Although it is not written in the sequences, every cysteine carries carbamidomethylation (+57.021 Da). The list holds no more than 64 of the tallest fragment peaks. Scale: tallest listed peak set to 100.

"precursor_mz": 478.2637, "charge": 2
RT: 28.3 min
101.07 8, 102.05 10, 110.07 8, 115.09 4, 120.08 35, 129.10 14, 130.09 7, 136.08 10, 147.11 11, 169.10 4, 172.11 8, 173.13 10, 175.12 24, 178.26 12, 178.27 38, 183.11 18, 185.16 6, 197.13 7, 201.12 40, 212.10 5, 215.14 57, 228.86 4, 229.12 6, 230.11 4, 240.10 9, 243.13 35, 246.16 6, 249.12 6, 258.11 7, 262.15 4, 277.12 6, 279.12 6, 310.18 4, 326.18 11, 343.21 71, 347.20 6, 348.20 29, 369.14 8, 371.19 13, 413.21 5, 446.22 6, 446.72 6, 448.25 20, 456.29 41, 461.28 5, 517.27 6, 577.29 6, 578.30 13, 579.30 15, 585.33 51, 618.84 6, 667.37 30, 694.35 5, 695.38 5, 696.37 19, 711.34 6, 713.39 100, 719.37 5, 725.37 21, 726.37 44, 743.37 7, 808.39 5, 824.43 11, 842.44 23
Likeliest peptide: LEQELPAR, 99%
Mods: none | Formula: C41H70N12O14 | Bonds covered: 7 of 7
Peak labels: 101.07 [imm. Q], 102.05 [imm. E], 169.10 [internal-PA], 175.12 [y1+], 215.14 [a2+], 230.11 [internal-EQ-CO], 240.10 [internal-EQ-H2O], 243.13 [b2+], 246.16 [y2+], 258.11 [internal-EQ], 326.18 [y3-NH3+], 343.21 [y3+], 348.20 [y6-H2O++], 371.19 [b3+], 413.21 [y7-NH3++], 456.29 [y4+], 585.33 [y5+], 695.38 [y6-H2O+], 696.37 [y6-NH3+], 713.39 [y6+], 824.43 [y7-H2O+], 842.44 [y7+]

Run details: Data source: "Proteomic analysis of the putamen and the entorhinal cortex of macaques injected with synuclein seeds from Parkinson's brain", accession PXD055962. Baboons were injected in the striatum with small or large alpha-synuclein proteopathic seeds purified from Parkinson's disease brains to study prion-like spreading in primates. Proteomics of the putamen (local) and entorhinal cortex (distant) was performed to assess temporal and spatial responses to seed injection. Experimental condition: organism: Papio (baboon). Proteolysis: trypsin. Acquisition details: instrument Orbitrap Fusion Lumos, fragmentation HCD.